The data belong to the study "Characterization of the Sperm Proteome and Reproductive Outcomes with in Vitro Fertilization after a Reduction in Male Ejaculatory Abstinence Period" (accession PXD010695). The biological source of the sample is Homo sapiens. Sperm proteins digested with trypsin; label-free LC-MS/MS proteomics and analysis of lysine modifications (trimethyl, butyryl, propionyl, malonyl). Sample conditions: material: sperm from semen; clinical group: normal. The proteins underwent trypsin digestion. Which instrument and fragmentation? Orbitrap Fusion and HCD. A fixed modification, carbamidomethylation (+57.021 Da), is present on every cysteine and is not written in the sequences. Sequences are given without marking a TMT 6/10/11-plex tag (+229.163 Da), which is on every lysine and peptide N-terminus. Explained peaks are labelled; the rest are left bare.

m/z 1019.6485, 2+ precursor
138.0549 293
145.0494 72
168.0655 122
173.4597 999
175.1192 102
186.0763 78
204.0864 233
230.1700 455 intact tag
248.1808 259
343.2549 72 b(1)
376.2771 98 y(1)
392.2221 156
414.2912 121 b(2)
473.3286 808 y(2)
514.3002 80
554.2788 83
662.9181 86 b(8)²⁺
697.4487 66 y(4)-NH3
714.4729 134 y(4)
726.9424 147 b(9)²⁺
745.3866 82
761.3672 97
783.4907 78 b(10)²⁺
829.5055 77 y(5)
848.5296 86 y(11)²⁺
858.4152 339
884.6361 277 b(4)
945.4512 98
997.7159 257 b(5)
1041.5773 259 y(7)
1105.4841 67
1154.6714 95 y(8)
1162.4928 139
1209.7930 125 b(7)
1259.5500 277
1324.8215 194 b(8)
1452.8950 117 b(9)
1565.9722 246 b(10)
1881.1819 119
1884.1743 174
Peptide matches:
1. LAIKLPDDQIPK (99%)
Formula: C86[13C]12H167N18[15N]3O24 | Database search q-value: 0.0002 | From protein: ATP-dependent 6-phosphofructokinase, platelet type (PFKP, Q01813) | Organism: Homo sapiens | Observed mass: 2037.282 Da | Order not fixed by the main ion series: I3-K4, P6-D7